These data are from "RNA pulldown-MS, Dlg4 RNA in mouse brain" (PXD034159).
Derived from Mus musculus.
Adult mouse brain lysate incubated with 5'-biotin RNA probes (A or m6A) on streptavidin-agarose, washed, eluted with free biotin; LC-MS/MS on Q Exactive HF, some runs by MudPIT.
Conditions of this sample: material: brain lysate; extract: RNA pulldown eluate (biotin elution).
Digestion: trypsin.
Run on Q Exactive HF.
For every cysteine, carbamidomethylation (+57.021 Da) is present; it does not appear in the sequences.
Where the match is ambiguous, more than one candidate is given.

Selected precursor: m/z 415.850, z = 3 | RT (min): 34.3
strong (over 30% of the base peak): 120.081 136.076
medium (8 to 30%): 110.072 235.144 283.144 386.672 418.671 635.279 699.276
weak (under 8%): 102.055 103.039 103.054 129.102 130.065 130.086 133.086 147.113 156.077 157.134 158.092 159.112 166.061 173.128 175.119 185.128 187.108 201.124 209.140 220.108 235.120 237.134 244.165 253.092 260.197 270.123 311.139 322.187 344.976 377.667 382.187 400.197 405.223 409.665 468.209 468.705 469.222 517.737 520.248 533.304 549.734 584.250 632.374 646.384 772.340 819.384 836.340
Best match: FYVHN(+0.98)DM(+15.99)FR
Estimated confidence: 99%
Elemental formula: C57H76N14O16S
Explained intensity: 76%
Bonds covered: 8 of 8
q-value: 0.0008
Protein match: Ras GTPase-activating protein-binding protein 2 (G3bp2, P97379)
Residues: 124-132
Observed mass: 1244.528 Da
Peak annotations: H immonium = 110.07, F immonium = 120.08, Y immonium = 136.08, y1-NH3 = 158.09, y1 = 175.12, int(VH-CO) = 209.14, int(VH) = 237.13, int(HN(+0.98)) = 253.09, a2 = 283.14, b2 = 311.14, y2 = 322.19, y6-CH4SO²⁺ = 386.67, int(YVH) = 400.20, y3-CH4SO = 405.22, y6-H2O²⁺ = 409.67, y6²⁺ = 418.67, y7²⁺ = 468.21, y3 = 469.22, y8-CH4SO²⁺ = 517.74, y4-CH4SO = 520.25, y8²⁺ = 549.73, y4 = 584.25, y5-CH4SO = 635.28, y5 = 699.28, y6-CH4SO = 772.34, y6 = 836.34